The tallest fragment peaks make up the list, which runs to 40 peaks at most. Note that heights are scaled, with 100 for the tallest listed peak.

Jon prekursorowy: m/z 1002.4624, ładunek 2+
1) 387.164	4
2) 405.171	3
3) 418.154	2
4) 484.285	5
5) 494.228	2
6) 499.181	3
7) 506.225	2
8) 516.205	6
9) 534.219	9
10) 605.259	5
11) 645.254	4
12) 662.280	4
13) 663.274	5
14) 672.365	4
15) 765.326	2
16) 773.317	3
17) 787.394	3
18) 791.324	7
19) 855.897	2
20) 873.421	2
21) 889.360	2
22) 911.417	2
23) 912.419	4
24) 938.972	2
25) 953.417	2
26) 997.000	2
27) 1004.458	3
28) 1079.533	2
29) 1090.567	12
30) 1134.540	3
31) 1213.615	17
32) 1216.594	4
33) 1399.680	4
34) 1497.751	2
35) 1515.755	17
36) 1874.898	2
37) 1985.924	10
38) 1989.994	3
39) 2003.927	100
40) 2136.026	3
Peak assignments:
y4 484.285
y6 672.365
y7 787.394
y11 1213.615
y13 1399.680
y17 1874.898
b3 405.171
b4 534.219
b5 605.259
b6 662.280
b7 791.324
y16-NH3^2 855.897
b3-H2O 387.164
b4-H2O 516.205
b6-NH3 645.254
b7-H2O 773.317
a4 506.225
parent 2003.927
Putative peptide: EFQEAGEPITDDSTSLHK
Confidence: 0.99
PTMs: none | Calculated mass: 2002.9120 Da | Precursor error: -0.9 ppm | Backbone bonds with an ion: 9 of 17 | Organism: Homo sapiens | Precursor neutral mass: 2002.910 Da | Residues whose order the peaks leave open: F2-Q3, P8-D11, S13-T14, S15-K18

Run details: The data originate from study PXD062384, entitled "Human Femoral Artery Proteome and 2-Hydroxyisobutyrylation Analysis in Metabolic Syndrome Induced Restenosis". Taxon: Homo sapiens. Proteins were digested with trypsin. Source instrument: timsTOF Pro. These are deconvoluted peaks, so an ion of higher charge, the precursor included, can appear at its 1+ m/z.